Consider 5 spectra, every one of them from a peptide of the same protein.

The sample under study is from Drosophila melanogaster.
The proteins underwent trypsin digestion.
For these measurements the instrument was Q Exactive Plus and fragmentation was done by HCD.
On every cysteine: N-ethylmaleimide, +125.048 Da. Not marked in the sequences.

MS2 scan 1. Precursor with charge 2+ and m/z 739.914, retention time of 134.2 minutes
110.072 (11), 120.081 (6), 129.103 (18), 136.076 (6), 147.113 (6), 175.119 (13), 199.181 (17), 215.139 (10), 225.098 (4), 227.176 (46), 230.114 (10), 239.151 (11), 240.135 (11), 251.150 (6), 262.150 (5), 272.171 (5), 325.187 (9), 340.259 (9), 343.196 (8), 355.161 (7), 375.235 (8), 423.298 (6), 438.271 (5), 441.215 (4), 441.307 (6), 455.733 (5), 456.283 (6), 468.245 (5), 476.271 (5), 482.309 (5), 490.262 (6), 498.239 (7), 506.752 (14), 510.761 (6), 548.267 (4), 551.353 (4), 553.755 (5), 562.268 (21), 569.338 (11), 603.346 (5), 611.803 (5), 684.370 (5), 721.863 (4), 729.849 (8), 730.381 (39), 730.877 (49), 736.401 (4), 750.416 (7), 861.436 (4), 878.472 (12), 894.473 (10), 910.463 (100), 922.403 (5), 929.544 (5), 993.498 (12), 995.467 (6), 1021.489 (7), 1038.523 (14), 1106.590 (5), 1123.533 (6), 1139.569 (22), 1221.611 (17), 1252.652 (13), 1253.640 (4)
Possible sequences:
* ILLTQPEDSPLPR (0.99)
Fragment annotation: 175.119 -> y1, 199.181 -> a2, 215.139 -> int. LT, 227.176 -> b2, 230.114 -> int. TQ, 272.171 -> y2, 325.187 -> int. LTQ-H2O, 340.259 -> b3, 343.196 -> int. LTQ, 355.161 -> int. QPE, 423.298 -> b4-H2O, 441.307 -> b4, 455.733 -> y8 2+, 456.283 -> int. LLTQ, 482.309 -> y4, 510.761 -> y9-H2O 2+, 551.353 -> b5-H2O, 569.338 -> y5, 684.370 -> y6, 910.463 -> y8, 1021.489 -> y9-NH3, 1038.523 -> y9, 1139.569 -> y10, 1252.652 -> y11
Likely co-fragmented peptide: QKDIDQFLDISR, charge 2, m/z 739.39; its peaks: 262.150 -> y2, 375.235 -> y3, 490.262 -> y4, 603.346 -> y5, 750.416 -> y6, 878.472 -> y7, 993.498 -> y8, 1106.590 -> y9, 1221.611 -> y10

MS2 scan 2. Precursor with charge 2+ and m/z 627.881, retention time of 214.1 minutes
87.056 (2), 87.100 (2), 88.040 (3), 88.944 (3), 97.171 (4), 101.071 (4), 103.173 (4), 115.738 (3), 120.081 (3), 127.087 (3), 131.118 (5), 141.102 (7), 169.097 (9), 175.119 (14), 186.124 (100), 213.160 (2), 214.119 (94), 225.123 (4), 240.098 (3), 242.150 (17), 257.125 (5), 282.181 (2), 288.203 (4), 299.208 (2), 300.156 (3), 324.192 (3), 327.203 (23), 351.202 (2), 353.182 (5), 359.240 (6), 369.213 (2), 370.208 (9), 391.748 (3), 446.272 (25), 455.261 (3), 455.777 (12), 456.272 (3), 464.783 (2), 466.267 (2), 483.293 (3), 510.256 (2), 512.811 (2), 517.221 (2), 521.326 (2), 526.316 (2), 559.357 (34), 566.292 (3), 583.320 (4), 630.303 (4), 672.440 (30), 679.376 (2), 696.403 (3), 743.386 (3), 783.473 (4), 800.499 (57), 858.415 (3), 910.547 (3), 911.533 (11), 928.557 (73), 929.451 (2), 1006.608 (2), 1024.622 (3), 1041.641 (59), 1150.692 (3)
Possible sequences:
* NVIQQIISAIR (0.99)
Fragment annotation: 87.056 -> a1, 101.071 -> Q immonium, 175.119 -> y1, 186.124 -> a2, 213.160 -> int. VI, 214.119 -> b2, 242.150 -> int. IQ, 257.125 -> int. QQ, 288.203 -> y2, 299.208 -> a3, 327.203 -> b3, 359.240 -> y3, 370.208 -> int. IQQ, 391.748 -> y7-H2O 2+, 446.272 -> y4, 455.261 -> b4, 455.777 -> y8-H2O 2+, 456.272 -> y8-NH3 2+, 464.783 -> y8 2+, 483.293 -> int. IQQI, 512.811 -> y9-NH3 2+, 521.326 -> y9 2+, 559.357 -> y5, 566.292 -> b5-NH3, 583.320 -> b5, 672.440 -> y6, 679.376 -> b6-NH3, 696.403 -> b6, 783.473 -> y7-NH3, 800.499 -> y7, 910.547 -> y8-H2O, 911.533 -> y8-NH3, 928.557 -> y8, 1024.622 -> y9-NH3, 1041.641 -> y9

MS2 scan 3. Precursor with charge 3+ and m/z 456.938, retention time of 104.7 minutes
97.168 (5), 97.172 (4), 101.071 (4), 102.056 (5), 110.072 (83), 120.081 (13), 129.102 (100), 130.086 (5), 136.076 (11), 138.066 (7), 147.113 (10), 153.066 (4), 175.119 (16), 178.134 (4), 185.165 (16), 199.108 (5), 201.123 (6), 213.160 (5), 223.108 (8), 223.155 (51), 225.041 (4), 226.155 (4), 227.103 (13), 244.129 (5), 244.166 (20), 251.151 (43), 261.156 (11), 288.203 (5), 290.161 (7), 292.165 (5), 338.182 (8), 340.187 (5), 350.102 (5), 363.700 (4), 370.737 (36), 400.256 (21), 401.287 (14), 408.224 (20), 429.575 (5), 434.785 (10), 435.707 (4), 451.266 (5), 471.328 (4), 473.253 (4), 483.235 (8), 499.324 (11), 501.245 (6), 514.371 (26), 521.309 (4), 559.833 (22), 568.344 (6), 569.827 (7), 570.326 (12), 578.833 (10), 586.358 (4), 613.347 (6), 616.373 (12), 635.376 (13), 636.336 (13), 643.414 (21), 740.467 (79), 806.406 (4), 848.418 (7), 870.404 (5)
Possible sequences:
* HISYKPEILLR (0.99)
Fragment annotation: 102.056 -> E immonium, 110.072 -> H immonium, 136.076 -> Y immonium, 175.119 -> y1, 199.108 -> int. PE-CO, 201.123 -> int. IS, 223.155 -> a2, 226.155 -> int. KP, 227.103 -> int. PE, 251.151 -> b2, 288.203 -> y2, 292.165 -> int. YK, 338.182 -> b3, 340.187 -> int. PEI, 363.700 -> b6 2+, 370.737 -> y6 2+, 401.287 -> y3, 434.785 -> y7 2+, 451.266 -> parent-NH3 3+, 473.253 -> a4, 483.235 -> b4-H2O, 501.245 -> b4, 514.371 -> y4, 559.833 -> y9 2+, 616.373 -> y10 2+, 643.414 -> y5, 740.467 -> y6
Likely co-fragmented peptide: KASLVSM(ox)DIFNK, charge 3, m/z 456.91; its peaks: 147.113 -> y1, 261.156 -> y2, 400.256 -> b4, 408.224 -> y3, 499.324 -> b5, 521.309 -> y4, 586.358 -> b6, 636.336 -> y5, 848.418 -> b8, 870.404 -> y7

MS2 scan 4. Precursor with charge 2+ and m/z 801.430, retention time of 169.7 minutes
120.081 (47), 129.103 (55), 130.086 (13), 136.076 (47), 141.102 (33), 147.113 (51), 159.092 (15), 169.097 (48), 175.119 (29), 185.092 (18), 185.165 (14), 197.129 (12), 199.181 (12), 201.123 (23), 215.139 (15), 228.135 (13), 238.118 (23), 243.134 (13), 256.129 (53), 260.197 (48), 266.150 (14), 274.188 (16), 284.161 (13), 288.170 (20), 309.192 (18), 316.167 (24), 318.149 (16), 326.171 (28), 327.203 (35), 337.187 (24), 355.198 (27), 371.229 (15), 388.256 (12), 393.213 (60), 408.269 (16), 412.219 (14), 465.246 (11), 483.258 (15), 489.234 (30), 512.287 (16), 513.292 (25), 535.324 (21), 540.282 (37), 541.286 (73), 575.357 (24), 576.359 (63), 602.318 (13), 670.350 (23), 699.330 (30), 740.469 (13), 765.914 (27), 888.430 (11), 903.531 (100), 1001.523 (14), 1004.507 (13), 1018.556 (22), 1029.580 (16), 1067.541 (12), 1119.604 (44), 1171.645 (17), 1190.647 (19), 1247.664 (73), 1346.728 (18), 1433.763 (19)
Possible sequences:
* APSVGATDPSALFQLK (0.99)
Fragment annotation: 120.081 -> F immonium, 129.103 -> y1-H2O, 130.086 -> y1-NH3, 141.102 -> a2, 147.113 -> y1, 169.097 -> b2, 185.092 -> int. PS, 228.135 -> a3, 238.118 -> b3-H2O, 256.129 -> b3, 260.197 -> y2, 266.150 -> int. PSV-H2O, 284.161 -> int. PSV, 327.203 -> a4, 337.187 -> b4-H2O, 355.198 -> b4, 371.229 -> y3-NH3, 388.256 -> y3, 412.219 -> b5, 465.246 -> b6-H2O, 483.258 -> b6, 535.324 -> y4, 699.330 -> b8, 765.914 -> y15 2+, 903.531 -> y8, 1001.523 -> y9-NH3, 1018.556 -> y9, 1067.541 -> b12, 1119.604 -> y10, 1190.647 -> y11, 1247.664 -> y12, 1346.728 -> y13, 1433.763 -> y14

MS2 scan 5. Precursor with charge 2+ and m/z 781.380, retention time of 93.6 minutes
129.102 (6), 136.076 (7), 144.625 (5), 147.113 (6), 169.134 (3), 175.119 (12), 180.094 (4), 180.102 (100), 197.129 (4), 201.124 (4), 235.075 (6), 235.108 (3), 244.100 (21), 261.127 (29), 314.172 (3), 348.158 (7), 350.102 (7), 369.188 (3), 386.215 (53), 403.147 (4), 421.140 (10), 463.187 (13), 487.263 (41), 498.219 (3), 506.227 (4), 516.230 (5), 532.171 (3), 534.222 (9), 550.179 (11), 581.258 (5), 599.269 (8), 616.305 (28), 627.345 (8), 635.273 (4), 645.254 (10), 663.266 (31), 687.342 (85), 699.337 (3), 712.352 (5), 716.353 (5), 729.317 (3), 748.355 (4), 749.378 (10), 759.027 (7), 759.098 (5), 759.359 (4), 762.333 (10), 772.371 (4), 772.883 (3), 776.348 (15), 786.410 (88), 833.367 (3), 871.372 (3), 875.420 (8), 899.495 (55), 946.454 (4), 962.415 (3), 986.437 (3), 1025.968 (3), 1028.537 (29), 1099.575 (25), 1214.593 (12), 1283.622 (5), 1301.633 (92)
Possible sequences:
* IM(ox)SDAEIVAETPGGR (0.99)
Fragment annotation: 175.119 -> y1, 197.129 -> b2-CH4SO, 235.075 -> int. M(ox)S, 261.127 -> b2, 314.172 -> int. AEI, 348.158 -> b3, 350.102 -> int. M(ox)SD, 369.188 -> y4-NH3, 386.215 -> y4, 403.147 -> int. SDAE, 421.140 -> int. M(ox)SDA, 463.187 -> b4, 487.263 -> y5, 506.227 -> a5, 534.222 -> b5, 599.269 -> b6-CH4SO, 616.305 -> y6, 635.273 -> a6, 645.254 -> b6-H2O, 663.266 -> b6, 687.342 -> y7, 712.352 -> b7-CH4SO, 748.355 -> a7, 749.378 -> parent-CH4SO 2+, 772.371 -> parent-H2O 2+, 776.348 -> b7, 786.410 -> y8, 875.420 -> b8, 899.495 -> y9, 946.454 -> b9, 1028.537 -> y10, 1099.575 -> y11, 1214.593 -> y12, 1283.622 -> y13-H2O, 1301.633 -> y13

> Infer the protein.
DENN domain-containing protein Crag (Crag, Q9W3D3).